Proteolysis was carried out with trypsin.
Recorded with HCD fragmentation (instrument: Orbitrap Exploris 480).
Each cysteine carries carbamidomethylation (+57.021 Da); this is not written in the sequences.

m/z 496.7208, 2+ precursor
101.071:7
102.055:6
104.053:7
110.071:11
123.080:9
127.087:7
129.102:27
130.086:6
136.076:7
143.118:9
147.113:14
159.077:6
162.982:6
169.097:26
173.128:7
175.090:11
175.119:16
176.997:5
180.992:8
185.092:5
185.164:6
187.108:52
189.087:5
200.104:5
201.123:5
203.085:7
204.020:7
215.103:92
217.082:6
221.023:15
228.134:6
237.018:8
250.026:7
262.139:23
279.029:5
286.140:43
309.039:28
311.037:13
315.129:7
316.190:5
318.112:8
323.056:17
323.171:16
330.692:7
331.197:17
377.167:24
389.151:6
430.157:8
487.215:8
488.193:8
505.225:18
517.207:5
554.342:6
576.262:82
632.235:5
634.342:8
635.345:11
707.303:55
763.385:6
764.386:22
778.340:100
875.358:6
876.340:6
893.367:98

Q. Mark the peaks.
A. 147.11 [y1 +K], 262.14 [y2 +D], 377.17 [y3 +D], 505.23 [y4 +Q], 576.26 [y5 +A], 707.30 [y6 +M], 778.34 [y7 +A], 893.37 [y8 +D], 215.10 [b2 +VD], 286.14 [b3 +A], 129.10 [y1-H2O], 130.09 [y1-NH3], 487.22 [y4-H2O], 875.36 [y8-H2O], 876.34 [y8-NH3], 187.11 [a2], 175.09 [internal-AM-CO], 200.10 [internal-AQ], 203.09 [internal-AM], 315.13 [internal-AQD], 318.11 [internal-DAM], 389.15 [internal-DAMA], 430.16 [internal-AQDD], 101.07 [imm. Q], 104.05 [imm. M]

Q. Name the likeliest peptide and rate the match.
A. VDAMAQDDK
Reliability: very strong, 99%

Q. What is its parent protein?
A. Cytochrome c oxidase polypeptide 4 (ctaF, A0A2A2UMF5, Streptomyces albidoflavus), residues 56 to 64.

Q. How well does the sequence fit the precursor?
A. Theoretical m/z 496.7213; mass error -1.0 ppm.